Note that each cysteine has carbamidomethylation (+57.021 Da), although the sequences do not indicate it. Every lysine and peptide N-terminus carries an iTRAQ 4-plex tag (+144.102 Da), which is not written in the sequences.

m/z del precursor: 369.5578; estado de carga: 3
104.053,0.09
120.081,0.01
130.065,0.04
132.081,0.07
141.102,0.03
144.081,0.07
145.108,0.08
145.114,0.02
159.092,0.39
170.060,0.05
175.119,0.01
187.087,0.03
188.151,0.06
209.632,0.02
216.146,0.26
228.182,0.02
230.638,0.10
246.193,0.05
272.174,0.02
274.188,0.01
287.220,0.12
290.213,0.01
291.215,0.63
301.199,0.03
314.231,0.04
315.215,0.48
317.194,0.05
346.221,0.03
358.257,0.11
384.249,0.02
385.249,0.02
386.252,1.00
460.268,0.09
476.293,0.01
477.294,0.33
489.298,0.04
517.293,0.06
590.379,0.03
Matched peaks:
imm(M)	104.053
intact tag	145.108
imm(W)	159.092
a1	188.151
b1	216.146
y2-NH3^2	230.638
y1-NH3	274.188
a2	287.220
y1	291.215
b2	315.215
a3	358.257
b3	386.252
y2-NH3	460.268
y2	477.294
a4	489.298
b4	517.293
y3	590.379
ID: AVAMLWK (confidence 0.99)
Modifications: only the fixed ones
Calculated monoisotopic mass: 1105.6562 Da
Precursor error: -4.1 ppm
Cleavages seen: 6 of 6
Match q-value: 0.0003
From protein: Succinate dehydrogenase [ubiquinone] cytochrome b small subunit, mitochondrial (Sdhd, Q9CXV1)
Location: 152-158
Protein's organism: Mus musculus

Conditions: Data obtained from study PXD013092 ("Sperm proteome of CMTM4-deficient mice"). Species: Mus musculus. Sample details: material: sperm; itraq mix: Cmtm4 knockout and wild type. Digestion: trypsin. Acquisition was done on Q Exactive.